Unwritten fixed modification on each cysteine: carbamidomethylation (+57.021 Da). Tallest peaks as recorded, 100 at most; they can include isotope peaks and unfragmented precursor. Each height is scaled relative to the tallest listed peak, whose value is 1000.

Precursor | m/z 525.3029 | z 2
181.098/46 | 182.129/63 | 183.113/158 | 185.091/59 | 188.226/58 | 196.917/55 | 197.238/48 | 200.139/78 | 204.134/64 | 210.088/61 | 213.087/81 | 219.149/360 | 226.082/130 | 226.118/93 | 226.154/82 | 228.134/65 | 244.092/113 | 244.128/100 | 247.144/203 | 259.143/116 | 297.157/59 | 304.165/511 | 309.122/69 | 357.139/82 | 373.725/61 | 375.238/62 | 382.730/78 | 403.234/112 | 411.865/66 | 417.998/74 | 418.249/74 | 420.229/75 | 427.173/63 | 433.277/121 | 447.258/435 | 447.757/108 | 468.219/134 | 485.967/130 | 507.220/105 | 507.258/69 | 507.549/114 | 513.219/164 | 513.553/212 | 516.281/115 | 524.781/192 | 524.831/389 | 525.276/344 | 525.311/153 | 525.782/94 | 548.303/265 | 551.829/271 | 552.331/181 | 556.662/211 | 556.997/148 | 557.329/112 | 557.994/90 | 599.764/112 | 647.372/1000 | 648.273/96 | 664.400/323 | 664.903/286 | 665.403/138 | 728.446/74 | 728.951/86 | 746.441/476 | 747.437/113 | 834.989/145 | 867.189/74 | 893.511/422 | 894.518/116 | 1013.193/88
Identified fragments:
* 204.134 = y2 +GK
* 433.277 = y4 +KT
* 548.303 = y5 +D
* 647.372 = y6 +V
* 746.441 = y7 +V
* 373.725 = y7 2+
* 893.511 = y8 +F
* 447.258 = y8 2+
* 304.165 = b3 +GVF
* 403.234 = b4 +V
* 375.238 = a4
* 447.757 = y8 2+ 13C
* 894.518 = y8 13C
Peptide matches: {"GVFVVDKTGK": 0.99}
Theoretical neutral mass: 1048.5917 Da
Intensity explained: 34%
Cleavages seen: 6 of 9
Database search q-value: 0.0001
Taxon: Chaetomium thermophilum

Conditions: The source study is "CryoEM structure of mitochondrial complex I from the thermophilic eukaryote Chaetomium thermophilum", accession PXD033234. Organism: Thermochaetoides thermophila. Recorded for this sample: material: purified mitochondrial complex I. Proteins were proteolysed with trypsin. Precursors were fragmented using HCD; instrument: Orbitrap Fusion Lumos.